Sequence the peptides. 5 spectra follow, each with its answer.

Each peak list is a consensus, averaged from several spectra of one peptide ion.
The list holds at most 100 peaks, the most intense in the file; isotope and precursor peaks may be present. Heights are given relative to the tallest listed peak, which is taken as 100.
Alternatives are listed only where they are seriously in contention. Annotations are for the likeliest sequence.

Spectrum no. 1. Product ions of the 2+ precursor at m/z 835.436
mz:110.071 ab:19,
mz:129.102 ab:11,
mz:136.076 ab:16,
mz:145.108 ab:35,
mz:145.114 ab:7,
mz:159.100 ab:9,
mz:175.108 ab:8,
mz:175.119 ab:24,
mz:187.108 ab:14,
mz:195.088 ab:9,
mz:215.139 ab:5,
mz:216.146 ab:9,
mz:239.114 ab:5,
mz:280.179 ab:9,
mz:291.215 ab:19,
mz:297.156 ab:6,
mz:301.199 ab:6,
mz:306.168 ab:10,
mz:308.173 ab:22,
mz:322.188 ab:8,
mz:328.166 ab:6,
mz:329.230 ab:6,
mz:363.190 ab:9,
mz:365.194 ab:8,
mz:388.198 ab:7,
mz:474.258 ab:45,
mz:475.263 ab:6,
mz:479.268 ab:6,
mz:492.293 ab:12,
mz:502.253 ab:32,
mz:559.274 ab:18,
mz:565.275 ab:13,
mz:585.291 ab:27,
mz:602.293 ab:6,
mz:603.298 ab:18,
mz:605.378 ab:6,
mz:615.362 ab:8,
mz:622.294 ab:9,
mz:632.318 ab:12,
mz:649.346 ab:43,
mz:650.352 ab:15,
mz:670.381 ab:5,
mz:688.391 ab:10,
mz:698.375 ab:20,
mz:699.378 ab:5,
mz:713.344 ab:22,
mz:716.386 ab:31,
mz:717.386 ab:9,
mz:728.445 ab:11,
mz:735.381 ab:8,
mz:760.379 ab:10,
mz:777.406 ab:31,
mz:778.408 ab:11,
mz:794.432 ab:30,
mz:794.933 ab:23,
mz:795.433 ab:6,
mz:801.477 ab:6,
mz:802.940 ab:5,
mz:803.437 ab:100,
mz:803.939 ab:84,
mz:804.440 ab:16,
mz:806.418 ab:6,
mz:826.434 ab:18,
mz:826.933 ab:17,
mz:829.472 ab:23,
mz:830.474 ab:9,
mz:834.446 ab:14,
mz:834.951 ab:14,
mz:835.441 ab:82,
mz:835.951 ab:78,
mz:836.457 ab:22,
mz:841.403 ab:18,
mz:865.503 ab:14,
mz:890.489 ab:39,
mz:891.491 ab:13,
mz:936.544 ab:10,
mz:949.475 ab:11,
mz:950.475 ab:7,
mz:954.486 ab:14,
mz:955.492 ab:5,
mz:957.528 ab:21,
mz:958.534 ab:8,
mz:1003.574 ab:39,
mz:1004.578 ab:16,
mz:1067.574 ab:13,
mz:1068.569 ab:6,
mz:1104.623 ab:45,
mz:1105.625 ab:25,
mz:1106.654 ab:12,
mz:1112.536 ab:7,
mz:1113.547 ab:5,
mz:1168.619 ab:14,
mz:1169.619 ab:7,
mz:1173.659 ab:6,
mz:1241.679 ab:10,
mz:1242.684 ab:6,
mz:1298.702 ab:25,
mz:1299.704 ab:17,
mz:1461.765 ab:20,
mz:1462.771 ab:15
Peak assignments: 803.44 -> precursor-CH4SO^2; 803.94 -> precursor-CH4SO^2 isotope; 835.44 -> precursor^2; 835.95 -> precursor^2 isotope; 1104.62 -> y9-CH4SO; 474.26 -> a3; 649.35 -> y5-CH4SO; 890.49 -> y7-CH4SO; 1003.57 -> y8-CH4SO; 145.11 -> tag ion; 502.25 -> b3; 716.39 -> b5; 777.41 -> y6-CH4SO; 585.29 -> b4-H2O; 1105.63 -> y9-CH4SO isotope; 1298.70 -> y11-CH4SO; 175.12 -> y1; 829.47 -> b6; 713.34 -> y5; 836.46 -> precursor^2 2nd isotope; 308.17 -> b1; 957.53 -> b7; 698.38 -> b5-H2O; 110.07 -> immonium H; 841.40 -> y6; 826.43 -> precursor-H2O^2; 603.30 -> b4; 826.93 -> precursor-H2O^2 isotope; 1299.70 -> y11-CH4SO isotope; 136.08 -> immonium Y; 1004.58 -> y8-CH4SO isotope; 804.44 -> precursor-CH4SO^2 2nd isotope; 650.35 -> y5-CH4SO isotope; 1168.62 -> y9; 954.49 -> y7; 891.49 -> y7-CH4SO isotope; 1067.57 -> y8; 778.41 -> y6-CH4SO isotope; 1241.68 -> y10-CH4SO; 688.39 -> a5; 830.47 -> b6 isotope; 717.39 -> b5 isotope; 280.18 -> a1; 322.19 -> y2; 958.53 -> b7 isotope; 365.19 -> b2; 1169.62 -> y9 isotope; 479.27 -> b7^2; 475.26 -> a3 isotope; 1242.68 -> y10-CH4SO isotope; 801.48 -> a6; 1068.57 -> y8 isotope; 955.49 -> y7 isotope; 699.38 -> b5-H2O isotope
Peptide call: (itraq4)-YGHTLIQPFM(ox)FR (secure, 99%)
Elemental formula: C76[13C]3H116N19[15N]O18S
Theoretical neutral mass: 1668.8568 Da

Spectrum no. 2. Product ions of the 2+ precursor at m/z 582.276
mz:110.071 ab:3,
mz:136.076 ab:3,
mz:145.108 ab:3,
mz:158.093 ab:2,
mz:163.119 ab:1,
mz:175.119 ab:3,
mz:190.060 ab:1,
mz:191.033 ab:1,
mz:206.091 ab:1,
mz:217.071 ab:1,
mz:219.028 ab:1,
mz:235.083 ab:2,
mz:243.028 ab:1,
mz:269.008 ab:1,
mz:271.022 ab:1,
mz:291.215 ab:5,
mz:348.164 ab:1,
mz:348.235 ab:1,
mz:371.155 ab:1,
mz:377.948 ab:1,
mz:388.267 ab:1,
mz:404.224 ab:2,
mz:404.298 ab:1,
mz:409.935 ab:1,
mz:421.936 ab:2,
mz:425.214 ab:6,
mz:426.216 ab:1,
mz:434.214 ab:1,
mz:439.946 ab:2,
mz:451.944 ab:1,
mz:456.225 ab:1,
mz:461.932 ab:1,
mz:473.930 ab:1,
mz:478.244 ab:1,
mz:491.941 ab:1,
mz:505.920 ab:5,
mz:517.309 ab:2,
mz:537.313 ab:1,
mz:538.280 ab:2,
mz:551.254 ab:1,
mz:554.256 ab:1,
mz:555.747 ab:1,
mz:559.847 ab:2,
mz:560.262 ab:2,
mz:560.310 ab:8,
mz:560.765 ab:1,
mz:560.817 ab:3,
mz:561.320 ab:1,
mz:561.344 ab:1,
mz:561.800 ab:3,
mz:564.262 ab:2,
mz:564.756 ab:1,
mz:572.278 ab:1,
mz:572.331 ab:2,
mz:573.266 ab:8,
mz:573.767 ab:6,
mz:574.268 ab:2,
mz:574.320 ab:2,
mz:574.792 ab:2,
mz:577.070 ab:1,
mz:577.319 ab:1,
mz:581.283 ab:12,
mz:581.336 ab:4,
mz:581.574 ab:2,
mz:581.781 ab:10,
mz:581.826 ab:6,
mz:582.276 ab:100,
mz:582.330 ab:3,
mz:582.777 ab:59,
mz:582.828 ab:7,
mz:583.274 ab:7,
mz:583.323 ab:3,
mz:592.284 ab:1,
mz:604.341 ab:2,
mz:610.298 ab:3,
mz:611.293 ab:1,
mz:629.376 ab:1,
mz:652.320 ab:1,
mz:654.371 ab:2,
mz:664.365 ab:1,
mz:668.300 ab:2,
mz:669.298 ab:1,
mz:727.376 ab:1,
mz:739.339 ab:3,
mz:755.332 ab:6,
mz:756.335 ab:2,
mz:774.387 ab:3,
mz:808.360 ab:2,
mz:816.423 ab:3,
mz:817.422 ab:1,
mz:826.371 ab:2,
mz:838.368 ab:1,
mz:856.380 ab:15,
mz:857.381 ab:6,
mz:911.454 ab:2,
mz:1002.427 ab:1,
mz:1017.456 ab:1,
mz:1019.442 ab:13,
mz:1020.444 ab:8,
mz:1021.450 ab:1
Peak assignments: 582.28 -> precursor^2; 582.78 -> precursor^2 isotope; 856.38 -> y7; 573.27 -> precursor-H2O^2; 583.27 -> precursor^2 2nd isotope; 755.33 -> y6; 425.21 -> y3; 857.38 -> y7 isotope; 573.77 -> precursor-H2O^2 isotope; 136.08 -> immonium Y; 145.11 -> tag ion; 610.30 -> b4; 739.34 -> b5; 175.12 -> y1; 668.30 -> y5; 756.34 -> y6 isotope; 158.09 -> y1-NH3; 574.27 -> precursor-H2O^2 2nd isotope; 826.37 -> b6; 808.36 -> b6-H2O; 592.28 -> b4-H2O; 554.26 -> y4; 426.22 -> y3 isotope; 669.30 -> y5 isotope; 611.29 -> b4 isotope; 838.37 -> y7-H2O; 478.24 -> b3-H2O
Peptide call: (itraq4)-YTSNESYR (secure, 99%)
Elemental formula: C47[13C]3H74N13[15N]O18
Theoretical neutral mass: 1162.5377 Da

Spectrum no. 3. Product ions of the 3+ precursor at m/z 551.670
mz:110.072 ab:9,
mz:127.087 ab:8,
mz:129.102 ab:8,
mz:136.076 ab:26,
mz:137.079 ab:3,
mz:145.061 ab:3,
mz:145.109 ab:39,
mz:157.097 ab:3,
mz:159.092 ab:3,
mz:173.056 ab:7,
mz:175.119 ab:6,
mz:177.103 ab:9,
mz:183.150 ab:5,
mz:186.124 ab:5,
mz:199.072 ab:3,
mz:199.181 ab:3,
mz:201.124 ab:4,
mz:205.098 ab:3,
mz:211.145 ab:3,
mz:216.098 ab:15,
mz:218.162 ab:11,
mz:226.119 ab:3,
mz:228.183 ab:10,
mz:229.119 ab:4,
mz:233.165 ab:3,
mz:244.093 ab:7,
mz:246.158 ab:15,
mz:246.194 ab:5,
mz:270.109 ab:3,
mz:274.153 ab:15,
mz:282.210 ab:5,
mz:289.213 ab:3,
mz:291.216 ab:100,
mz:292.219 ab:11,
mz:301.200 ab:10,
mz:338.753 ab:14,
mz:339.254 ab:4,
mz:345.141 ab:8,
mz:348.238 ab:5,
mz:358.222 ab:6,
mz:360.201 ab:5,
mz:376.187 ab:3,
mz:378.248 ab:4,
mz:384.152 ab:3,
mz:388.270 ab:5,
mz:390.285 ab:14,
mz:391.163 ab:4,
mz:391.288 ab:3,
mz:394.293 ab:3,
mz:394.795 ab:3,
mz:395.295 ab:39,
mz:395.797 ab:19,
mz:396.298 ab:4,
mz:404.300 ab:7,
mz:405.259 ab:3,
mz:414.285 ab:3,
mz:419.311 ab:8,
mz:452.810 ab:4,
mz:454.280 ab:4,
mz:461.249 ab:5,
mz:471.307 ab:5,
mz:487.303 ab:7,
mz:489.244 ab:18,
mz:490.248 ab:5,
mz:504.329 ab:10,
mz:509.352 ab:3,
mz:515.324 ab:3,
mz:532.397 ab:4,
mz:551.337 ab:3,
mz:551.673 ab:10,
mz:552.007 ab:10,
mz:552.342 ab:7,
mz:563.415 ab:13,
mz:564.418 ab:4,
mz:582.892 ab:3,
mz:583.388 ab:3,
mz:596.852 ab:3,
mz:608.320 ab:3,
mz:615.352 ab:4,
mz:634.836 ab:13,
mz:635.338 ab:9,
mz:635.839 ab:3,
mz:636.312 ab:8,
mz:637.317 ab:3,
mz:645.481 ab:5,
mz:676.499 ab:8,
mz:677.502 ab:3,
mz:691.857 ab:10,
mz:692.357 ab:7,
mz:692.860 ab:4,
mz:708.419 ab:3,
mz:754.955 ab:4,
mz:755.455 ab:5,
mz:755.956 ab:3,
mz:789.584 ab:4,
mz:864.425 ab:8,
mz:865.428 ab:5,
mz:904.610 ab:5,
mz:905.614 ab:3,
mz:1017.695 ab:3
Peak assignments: 291.22 -> y1; 395.30 -> y4^2; 145.11 -> tag ion; 395.80 -> y4^2 isotope; 489.24 -> b3; 246.16 -> b1; 338.75 -> y3^2; 563.42 -> y2; 218.16 -> a1; 292.22 -> y1 isotope; 552.01 -> precursor^3 isotope; 551.67 -> precursor^3; 636.31 -> b4; 676.50 -> y3; 864.43 -> b6; 552.34 -> precursor^3 2nd isotope; 360.20 -> b2; 282.21 -> y2^2; 904.61 -> y5; 461.25 -> a3; 865.43 -> b6 isotope; 490.25 -> b3 isotope; 339.25 -> y3^2 isotope; 396.30 -> y4^2 2nd isotope; 789.58 -> y4; 452.81 -> y5^2; 391.16 -> internal NEF; 564.42 -> y2 isotope; 509.35 -> y6^2; 608.32 -> a4; 637.32 -> b4 isotope; 376.19 -> internal FLD; 677.50 -> y3 isotope; 905.61 -> y5 isotope; 1017.70 -> y6
Peptide call: (itraq4)-TNEFLDILK(itraq4)K(itraq4) (secure, 99%)
Elemental formula: C68[13C]9H129N16[15N]3O20
Theoretical neutral mass: 1651.9874 Da

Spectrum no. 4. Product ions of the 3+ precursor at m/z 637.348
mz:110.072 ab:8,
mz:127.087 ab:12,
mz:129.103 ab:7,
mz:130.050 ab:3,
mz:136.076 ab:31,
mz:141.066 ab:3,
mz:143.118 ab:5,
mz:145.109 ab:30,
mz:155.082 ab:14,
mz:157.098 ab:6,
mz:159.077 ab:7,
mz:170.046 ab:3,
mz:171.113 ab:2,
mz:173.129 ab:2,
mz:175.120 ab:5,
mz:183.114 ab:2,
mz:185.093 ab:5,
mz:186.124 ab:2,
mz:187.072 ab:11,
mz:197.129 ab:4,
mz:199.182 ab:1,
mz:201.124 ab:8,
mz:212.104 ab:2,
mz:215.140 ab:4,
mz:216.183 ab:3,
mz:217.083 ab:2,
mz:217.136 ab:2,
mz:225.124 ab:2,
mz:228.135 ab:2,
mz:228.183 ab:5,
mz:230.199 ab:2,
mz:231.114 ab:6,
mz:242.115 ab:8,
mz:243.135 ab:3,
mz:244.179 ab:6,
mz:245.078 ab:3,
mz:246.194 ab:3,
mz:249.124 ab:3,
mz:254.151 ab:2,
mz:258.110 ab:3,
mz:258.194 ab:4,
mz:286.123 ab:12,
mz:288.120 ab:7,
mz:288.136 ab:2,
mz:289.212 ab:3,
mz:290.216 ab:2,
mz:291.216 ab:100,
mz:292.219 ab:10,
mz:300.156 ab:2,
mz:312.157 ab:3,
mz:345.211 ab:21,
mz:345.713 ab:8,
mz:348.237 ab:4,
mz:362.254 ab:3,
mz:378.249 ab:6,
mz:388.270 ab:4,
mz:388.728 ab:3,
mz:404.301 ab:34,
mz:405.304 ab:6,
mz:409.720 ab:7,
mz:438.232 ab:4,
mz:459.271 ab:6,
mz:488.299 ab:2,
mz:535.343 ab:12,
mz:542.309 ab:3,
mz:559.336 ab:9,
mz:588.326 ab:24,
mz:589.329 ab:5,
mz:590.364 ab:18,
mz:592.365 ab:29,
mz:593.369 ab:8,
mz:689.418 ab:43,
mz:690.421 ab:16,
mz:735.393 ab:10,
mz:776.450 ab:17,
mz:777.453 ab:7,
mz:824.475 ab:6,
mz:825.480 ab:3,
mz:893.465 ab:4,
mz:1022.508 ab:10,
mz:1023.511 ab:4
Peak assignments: 291.22 -> y1; 689.42 -> y5; 404.30 -> y2; 145.11 -> tag ion; 592.37 -> y4; 345.21 -> y5^2; 776.45 -> y6; 690.42 -> y5 isotope; 155.08 -> internal PG; 535.34 -> y3; 127.09 -> internal PG-CO; 286.12 -> internal PGM; 187.07 -> internal GE; 292.22 -> y1 isotope; 593.37 -> y4 isotope; 201.12 -> internal IS; 345.71 -> y5^2 isotope; 242.12 -> internal SPG; 288.12 -> internal TGE; 159.08 -> internal TG; 777.45 -> y6 isotope; 405.30 -> y2 isotope; 459.27 -> b3; 157.10 -> internal SP-CO; 244.18 -> b1; 231.11 -> internal FT-H2O; 185.09 -> internal SP; 215.14 -> internal EI-CO; 216.18 -> a1; 249.12 -> internal FT; 141.07 -> internal TG-H2O; 243.14 -> internal EI; 388.73 -> y6^2; 173.13 -> internal IS-CO; 183.11 -> internal IS-H2O; 225.12 -> internal EI-H2O; 300.16 -> internal GEI
Peptide call: (itraq4)-VTNGAFTGEISPGMIK(itraq4) (secure, 99%)
Elemental formula: C79[13C]6H140N20[15N]2O25S
Theoretical neutral mass: 1909.0223 Da

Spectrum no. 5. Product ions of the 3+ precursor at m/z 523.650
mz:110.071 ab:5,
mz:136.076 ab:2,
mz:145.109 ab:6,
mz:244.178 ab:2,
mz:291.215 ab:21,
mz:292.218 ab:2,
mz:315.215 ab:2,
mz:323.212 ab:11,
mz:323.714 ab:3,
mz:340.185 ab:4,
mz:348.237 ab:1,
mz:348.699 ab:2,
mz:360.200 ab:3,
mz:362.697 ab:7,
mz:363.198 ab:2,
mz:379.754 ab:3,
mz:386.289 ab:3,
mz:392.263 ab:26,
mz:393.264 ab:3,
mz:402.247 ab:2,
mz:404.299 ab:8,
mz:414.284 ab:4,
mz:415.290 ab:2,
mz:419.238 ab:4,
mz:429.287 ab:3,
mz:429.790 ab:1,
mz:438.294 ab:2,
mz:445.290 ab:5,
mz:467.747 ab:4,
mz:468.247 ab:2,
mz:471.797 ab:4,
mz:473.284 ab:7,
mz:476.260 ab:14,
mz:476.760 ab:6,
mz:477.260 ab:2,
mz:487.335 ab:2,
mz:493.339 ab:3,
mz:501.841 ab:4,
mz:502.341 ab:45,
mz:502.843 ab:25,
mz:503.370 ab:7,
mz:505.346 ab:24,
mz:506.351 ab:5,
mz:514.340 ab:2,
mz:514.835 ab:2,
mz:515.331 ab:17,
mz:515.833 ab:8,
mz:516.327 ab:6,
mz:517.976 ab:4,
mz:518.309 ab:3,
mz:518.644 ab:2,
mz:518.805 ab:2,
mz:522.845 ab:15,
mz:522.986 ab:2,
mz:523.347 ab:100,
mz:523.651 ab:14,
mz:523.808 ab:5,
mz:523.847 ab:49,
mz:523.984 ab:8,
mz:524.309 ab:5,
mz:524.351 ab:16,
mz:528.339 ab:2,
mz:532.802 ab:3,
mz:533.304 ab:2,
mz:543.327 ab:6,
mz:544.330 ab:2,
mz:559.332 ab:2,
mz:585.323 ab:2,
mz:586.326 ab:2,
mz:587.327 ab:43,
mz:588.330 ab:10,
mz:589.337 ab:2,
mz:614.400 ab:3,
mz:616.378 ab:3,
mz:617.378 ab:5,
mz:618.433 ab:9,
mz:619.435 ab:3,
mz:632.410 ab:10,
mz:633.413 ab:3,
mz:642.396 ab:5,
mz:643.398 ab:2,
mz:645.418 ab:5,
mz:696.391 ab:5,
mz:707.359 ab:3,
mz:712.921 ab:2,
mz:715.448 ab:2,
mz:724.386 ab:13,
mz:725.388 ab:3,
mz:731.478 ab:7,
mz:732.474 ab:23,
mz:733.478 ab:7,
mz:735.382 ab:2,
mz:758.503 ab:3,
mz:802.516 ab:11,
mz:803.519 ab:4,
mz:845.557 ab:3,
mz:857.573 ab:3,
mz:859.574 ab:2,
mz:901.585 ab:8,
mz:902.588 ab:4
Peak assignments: 587.33 -> b4; 392.26 -> y2; 505.35 -> y3; 732.47 -> y5; 291.22 -> y1; 523.65 -> precursor^3; 476.26 -> b7^2; 724.39 -> b5; 588.33 -> b4 isotope; 618.43 -> y4; 523.98 -> precursor^3 isotope; 733.48 -> y5 isotope; 362.70 -> b5^2; 473.28 -> b3; 476.76 -> b7^2 isotope; 145.11 -> tag ion; 506.35 -> y3 isotope; 445.29 -> a3; 696.39 -> a5; 110.07 -> immonium H; 517.98 -> precursor-NH3^3; 467.75 -> b7-NH3^2; 419.24 -> b6^2; 393.26 -> y2 isotope; 532.80 -> b8^2; 725.39 -> b5 isotope; 360.20 -> b2; 518.31 -> precursor-NH3^3 isotope; 707.36 -> b5-NH3; 619.44 -> y4 isotope; 845.56 -> y6; 559.33 -> a4; 477.26 -> b7^2 2nd isotope; 589.34 -> b4 2nd isotope; 363.20 -> b5^2 isotope; 715.45 -> y5-NH3; 292.22 -> y1 isotope; 533.30 -> b8^2 isotope; 468.25 -> b7-NH3^2 isotope; 487.34 -> y3-H2O; 518.64 -> precursor-NH3^3 2nd isotope
Peptide call: (itraq4)-TNINHINIITK(itraq4) (secure, 99%)
Elemental formula: C64[13C]6H121N19[15N]2O19
Theoretical neutral mass: 1567.9290 Da

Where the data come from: Taxon: Plasmodium falciparum. Precursor fragmentation: HCD.